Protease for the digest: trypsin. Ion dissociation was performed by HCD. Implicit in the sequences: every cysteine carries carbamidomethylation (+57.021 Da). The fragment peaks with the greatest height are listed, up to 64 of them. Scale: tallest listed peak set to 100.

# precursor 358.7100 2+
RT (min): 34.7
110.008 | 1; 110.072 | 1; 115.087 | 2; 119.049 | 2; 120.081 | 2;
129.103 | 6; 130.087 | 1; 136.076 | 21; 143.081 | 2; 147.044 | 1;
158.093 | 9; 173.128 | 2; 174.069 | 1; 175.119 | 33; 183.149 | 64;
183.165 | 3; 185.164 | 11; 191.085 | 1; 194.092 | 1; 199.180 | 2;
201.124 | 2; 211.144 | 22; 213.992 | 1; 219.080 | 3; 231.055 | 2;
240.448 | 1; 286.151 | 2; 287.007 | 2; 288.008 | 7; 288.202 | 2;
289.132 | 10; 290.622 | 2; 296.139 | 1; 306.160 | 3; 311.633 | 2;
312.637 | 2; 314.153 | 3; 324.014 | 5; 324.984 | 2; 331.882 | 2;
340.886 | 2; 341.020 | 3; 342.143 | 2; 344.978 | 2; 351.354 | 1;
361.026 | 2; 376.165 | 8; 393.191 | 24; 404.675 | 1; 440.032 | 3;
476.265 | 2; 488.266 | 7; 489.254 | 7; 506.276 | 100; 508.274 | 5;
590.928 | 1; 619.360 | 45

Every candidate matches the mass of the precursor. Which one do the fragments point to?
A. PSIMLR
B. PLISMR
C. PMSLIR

B, namely PLISMR. Series b and y, matched ions: 3 for A, 6 for B and 3 for C.

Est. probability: 98%
Peak identities:
mz,ion
158.093,y1-NH3
173.128,int. IS-CO
175.119,y1
183.149,a2
191.085,int. SM-CO
201.124,int. IS
211.144,b2
219.080,int. SM
289.132,y2-NH3
306.160,y2
376.165,y3-NH3
393.191,y3
488.266,y4-H2O
489.254,y4-NH3
506.276,y4
619.360,y5